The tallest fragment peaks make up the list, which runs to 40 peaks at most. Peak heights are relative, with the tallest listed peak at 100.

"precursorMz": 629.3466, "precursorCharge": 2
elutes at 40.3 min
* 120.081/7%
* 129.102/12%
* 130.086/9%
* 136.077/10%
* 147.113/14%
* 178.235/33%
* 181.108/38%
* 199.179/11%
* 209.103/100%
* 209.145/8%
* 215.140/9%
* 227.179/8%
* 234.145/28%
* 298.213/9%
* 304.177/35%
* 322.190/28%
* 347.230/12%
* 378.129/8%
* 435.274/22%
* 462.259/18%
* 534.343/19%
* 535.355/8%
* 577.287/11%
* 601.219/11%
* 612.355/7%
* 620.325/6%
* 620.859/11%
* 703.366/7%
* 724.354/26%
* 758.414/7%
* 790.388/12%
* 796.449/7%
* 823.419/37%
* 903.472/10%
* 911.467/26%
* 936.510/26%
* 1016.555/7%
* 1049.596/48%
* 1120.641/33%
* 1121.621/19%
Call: HALIVFDDLSK, probability 0.99
PTMs: none | Calculated monoisotopic mass: 1256.6765 Da | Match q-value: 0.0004 | Protein match: Uncharacterized protein (I4F81_010842, A0ACC3CDJ7)
Labelled peaks: {"120.081": "Imm-F", "129.102": "y1-18", "130.086": "y1-17", "147.113": "y1", "181.108": "a2", "209.103": "b2", "227.179": "LI internal", "234.145": "y2", "298.213": "ALI internal", "304.177": "b3-18", "322.190": "b3", "347.230": "y3", "378.129": "FDD internal", "435.274": "b4", "462.259": "y4", "534.343": "b5", "577.287": "y5", "724.354": "y6", "796.449": "b7", "823.419": "y7", "911.467": "b8", "936.510": "y8", "1049.596": "y9", "1120.641": "y10"}

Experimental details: The sample is from Pyropia haitanensis. Recorded for this sample: material: thalli; treatment: desiccation to 5% relative water content. enzyme=trypsin. Acquisition: HCD on Orbitrap Fusion Lumos.